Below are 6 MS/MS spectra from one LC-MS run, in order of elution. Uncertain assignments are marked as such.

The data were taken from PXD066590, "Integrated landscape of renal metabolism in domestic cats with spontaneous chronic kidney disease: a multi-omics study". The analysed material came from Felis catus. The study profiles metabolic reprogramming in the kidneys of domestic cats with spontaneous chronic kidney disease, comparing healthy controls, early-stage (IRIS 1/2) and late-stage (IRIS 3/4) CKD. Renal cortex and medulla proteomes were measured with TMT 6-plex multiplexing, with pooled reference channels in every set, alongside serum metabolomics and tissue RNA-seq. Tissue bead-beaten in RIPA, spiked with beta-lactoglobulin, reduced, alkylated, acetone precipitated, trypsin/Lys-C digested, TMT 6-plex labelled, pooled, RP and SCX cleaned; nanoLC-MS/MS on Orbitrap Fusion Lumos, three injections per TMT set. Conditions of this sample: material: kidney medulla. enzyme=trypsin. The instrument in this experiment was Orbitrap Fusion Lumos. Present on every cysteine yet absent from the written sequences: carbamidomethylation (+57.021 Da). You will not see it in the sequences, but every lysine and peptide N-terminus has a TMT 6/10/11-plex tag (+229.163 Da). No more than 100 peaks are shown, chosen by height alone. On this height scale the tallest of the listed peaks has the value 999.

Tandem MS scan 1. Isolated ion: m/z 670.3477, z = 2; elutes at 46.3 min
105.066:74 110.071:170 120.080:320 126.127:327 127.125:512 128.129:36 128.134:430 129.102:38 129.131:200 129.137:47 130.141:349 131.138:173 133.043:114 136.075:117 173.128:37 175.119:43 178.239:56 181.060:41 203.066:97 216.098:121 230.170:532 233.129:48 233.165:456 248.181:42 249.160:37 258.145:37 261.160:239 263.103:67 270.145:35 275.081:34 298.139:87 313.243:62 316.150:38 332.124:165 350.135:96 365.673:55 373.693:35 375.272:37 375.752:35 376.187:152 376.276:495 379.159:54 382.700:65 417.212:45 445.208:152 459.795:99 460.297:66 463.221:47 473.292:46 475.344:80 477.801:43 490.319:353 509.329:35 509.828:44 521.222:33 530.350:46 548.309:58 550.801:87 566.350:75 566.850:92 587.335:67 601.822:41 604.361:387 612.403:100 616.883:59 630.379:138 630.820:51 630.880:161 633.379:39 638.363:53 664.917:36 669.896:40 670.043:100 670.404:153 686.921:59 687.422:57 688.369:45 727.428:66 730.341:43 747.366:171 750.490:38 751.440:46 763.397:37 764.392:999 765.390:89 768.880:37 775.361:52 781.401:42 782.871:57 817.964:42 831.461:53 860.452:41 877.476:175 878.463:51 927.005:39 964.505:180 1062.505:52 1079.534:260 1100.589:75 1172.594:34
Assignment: no reliable match

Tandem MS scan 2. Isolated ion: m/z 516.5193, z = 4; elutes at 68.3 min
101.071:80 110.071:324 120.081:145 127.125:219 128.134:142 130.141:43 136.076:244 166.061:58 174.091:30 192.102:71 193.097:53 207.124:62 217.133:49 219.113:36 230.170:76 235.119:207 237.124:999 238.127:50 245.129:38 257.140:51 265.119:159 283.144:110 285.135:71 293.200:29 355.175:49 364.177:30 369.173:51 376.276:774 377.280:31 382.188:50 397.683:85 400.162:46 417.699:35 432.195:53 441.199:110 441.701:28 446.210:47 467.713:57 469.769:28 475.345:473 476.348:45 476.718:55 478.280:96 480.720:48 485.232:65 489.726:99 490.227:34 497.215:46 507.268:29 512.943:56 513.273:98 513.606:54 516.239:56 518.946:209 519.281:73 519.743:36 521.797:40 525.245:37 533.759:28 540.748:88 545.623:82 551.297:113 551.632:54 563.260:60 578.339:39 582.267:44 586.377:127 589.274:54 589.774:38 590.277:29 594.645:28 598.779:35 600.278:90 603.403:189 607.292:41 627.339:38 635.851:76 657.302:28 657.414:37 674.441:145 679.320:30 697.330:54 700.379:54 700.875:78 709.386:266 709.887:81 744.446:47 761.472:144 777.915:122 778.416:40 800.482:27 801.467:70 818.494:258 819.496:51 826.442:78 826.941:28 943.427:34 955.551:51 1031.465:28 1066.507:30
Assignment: unknown

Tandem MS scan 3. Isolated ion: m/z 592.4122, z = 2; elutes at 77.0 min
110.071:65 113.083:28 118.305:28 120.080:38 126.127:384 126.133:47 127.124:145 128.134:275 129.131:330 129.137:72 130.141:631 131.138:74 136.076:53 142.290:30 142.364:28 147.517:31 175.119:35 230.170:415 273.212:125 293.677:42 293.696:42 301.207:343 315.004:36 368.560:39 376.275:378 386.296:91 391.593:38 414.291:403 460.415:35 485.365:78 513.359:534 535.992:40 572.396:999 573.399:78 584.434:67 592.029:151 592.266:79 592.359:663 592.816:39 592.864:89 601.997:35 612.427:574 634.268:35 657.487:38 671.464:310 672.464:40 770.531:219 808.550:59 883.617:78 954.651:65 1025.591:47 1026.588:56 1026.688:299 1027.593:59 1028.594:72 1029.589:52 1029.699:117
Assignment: ALVVPVK - 40%
Labelled peaks: 376.28 = y1+, 572.40 = y3+, 671.46 = y4+, 770.53 = y5+, 883.62 = y6+, 301.21 = b1+, 414.29 = b2+, 513.36 = b3+, 612.43 = b4+, 808.55 = b6+, 273.21 = a1+, 386.30 = a2+, 485.37 = a3+, 584.43 = a4+, 230.17 = tag ion, 126.13 = tag reporter, 126.13 = tag reporter, 127.12 = tag reporter, 128.13 = tag reporter, 129.13 = tag reporter, 129.14 = tag reporter, 130.14 = tag reporter, 131.14 = tag reporter, 573.40 = y3+ isotope, 672.46 = y4+ isotope

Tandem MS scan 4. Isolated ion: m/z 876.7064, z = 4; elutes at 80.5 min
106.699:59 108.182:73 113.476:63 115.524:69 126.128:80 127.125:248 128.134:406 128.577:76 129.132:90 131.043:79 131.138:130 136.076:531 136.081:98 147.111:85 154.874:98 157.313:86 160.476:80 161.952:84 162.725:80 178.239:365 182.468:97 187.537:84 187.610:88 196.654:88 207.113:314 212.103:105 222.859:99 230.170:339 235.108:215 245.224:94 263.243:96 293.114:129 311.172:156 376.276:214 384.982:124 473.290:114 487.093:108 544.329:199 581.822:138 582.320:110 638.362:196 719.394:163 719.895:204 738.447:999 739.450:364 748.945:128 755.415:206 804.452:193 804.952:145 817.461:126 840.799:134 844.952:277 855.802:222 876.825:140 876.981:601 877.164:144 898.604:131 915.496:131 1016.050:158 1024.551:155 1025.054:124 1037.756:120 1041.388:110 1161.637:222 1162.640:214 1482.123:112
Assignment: none found

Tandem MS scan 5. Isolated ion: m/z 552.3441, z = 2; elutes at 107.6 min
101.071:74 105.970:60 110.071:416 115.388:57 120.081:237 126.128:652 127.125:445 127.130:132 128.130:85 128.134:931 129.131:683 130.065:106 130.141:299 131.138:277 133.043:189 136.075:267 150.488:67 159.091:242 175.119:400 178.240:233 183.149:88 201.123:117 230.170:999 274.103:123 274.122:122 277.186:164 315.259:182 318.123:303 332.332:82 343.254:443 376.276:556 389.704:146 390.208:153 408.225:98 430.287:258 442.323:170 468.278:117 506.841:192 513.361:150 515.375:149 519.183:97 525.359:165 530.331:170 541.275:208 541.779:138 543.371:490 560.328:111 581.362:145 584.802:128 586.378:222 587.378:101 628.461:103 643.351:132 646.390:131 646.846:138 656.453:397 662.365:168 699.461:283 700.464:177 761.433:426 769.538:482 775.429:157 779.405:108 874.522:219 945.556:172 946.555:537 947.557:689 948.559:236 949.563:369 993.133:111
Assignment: LVTLLCR - 85%
Calculated monoisotopic mass: 1102.6735 Da
Species: Felis catus
Labelled peaks: 175.12 = y1+, 662.37 = y5+, 761.43 = y6+, 343.25 = b1+, 442.32 = b2+, 543.37 = b3+, 656.45 = b4+, 769.54 = b5+, 318.12 = y2-NH3+, 525.36 = b3-H2O+, 315.26 = a1+, 515.38 = a3+, 628.46 = a4+, 133.04 = imm C(cam), 230.17 = tag ion, 126.13 = tag reporter, 127.13 = tag reporter, 127.13 = tag reporter, 128.13 = tag reporter, 128.13 = tag reporter, 129.13 = tag reporter, 130.14 = tag reporter, 131.14 = tag reporter

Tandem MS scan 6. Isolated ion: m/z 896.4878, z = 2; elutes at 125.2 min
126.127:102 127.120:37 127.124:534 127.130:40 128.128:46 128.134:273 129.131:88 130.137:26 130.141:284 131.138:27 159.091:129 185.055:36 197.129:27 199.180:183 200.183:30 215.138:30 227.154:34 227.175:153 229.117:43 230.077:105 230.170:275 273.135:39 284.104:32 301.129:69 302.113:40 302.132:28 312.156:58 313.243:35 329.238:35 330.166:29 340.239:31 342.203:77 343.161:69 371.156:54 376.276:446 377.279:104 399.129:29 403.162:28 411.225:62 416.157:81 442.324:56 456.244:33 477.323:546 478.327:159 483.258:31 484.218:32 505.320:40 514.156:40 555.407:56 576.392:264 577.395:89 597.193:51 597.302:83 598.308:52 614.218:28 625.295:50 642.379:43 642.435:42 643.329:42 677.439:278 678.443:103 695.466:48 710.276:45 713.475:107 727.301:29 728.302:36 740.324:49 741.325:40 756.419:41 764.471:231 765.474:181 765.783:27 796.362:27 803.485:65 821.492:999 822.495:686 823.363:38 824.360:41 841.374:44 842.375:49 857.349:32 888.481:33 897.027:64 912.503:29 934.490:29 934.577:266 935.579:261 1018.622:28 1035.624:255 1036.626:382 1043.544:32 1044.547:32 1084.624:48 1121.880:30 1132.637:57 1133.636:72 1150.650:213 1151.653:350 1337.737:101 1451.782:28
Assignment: unknown